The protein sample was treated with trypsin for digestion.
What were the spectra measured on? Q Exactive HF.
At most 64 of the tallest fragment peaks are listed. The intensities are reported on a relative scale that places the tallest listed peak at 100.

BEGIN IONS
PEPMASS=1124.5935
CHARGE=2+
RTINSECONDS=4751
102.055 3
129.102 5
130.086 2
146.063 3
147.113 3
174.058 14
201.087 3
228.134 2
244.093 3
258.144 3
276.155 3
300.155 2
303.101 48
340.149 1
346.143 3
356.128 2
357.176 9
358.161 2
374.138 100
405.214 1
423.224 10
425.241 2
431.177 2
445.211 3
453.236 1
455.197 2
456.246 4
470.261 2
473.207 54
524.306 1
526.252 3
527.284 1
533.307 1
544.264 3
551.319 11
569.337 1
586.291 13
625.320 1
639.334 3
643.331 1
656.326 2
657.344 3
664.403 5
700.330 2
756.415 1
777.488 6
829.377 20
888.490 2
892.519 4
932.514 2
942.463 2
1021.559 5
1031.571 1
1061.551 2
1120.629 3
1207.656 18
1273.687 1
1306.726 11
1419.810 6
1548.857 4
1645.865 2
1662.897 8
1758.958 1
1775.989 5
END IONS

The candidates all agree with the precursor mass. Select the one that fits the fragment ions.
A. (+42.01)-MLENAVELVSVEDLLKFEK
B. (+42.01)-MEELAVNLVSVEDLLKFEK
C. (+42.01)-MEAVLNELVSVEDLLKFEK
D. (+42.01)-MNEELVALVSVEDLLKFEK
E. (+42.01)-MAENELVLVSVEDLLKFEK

Chosen: C ((+42.01)-MEAVLNELVSVEDLLKFEK).

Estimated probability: 99%
Peak labels:
147.113: y1+ +K
276.155: y2+ +E
423.224: y3+ +F
551.319: y4+ +K
664.403: y5+ +L
777.488: y6+ +L
892.519: y7+ +D
1021.559: y8+ +E
1120.629: y9+ +V
1207.656: y10+ +S
1306.726: y11+ +V
1419.810: y12+ +L
1548.857: y13+ +E
1662.897: y14+ +N
1775.989: y15+ +L
888.490: y15++
174.058: b1+ +(+42.01)-M
303.101: b2+ +E
374.138: b3+ +A
473.207: b4+ +V
586.291: b5+ +L
700.330: b6+ +N
829.377: b7+ +E
942.463: b8+ +L
129.102: y1-H2O+
130.086: y1-NH3+
258.144: y2-H2O+
405.214: y3-H2O+
533.307: y4-H2O+
1645.865: y14-NH3+
1758.958: y15-NH3+
356.128: b3-H2O+
455.197: b4-H2O+
146.063: a1+
346.143: a3+
445.211: a4+
201.087: int EA
228.134: int LN
244.093: int NE
300.155: int EAV
340.149: int EDL-H2O
357.176: int LNE
358.161: int EDL
431.177: int SVED
456.246: int VLNE
470.261: int LNEL
102.055: imm(E)